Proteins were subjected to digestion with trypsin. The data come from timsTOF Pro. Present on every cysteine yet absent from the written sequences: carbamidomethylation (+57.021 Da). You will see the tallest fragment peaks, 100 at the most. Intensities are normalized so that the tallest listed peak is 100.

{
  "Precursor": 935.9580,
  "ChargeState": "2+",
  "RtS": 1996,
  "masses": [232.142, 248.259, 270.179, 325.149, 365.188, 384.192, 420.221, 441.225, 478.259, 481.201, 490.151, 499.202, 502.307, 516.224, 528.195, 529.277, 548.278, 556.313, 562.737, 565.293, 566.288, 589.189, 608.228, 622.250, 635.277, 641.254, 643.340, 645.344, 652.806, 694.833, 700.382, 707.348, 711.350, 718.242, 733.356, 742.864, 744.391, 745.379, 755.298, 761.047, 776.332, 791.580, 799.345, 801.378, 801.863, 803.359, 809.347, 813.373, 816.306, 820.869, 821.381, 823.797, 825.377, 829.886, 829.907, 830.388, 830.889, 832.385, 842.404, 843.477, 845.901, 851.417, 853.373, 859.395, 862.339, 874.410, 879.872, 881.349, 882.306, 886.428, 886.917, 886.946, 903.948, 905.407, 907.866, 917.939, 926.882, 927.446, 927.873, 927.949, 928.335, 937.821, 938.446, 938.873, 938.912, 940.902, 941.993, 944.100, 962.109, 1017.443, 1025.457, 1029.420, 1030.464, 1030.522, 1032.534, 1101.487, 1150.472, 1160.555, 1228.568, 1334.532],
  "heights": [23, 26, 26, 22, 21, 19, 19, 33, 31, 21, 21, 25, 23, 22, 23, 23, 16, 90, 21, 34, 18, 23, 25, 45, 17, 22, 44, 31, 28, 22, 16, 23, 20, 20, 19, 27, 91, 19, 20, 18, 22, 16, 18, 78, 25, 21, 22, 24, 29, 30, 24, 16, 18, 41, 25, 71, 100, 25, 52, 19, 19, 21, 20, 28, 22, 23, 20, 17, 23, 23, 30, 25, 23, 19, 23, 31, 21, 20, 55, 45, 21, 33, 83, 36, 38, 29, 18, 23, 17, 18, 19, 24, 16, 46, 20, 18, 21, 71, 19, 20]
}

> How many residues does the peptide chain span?
Peptide length = 19 residues.

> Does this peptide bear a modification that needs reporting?
Yes. Present: deamidation on Q10.

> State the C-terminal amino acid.
Arginine (R).

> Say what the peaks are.
232.142 (y2); 556.313 (y6); 643.340 (y7); 744.391 (y8); 843.477 (y9); 1160.555 (y12); 801.378 (y16++); 829.886 (y17++); 886.428 (y18++); 270.179 (b3); 711.350 (b7); 842.404 (b8); 1228.568 (b12); 820.869 (y17-H2O++); 821.381 (y17-NH3++); 565.293 (b6-H2O); 825.377 (b8-NH3); 927.446 (precursor-NH3++); 830.388 (y17++ M+1); 830.889 (y17++ M+2)

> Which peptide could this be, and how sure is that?
VLGPSEQMGQ[Deamidated]VTSGPAVGR
Confidence: 90%

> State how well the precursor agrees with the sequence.
The deviation from the calculated m/z of 935.9700 is -12.8 ppm.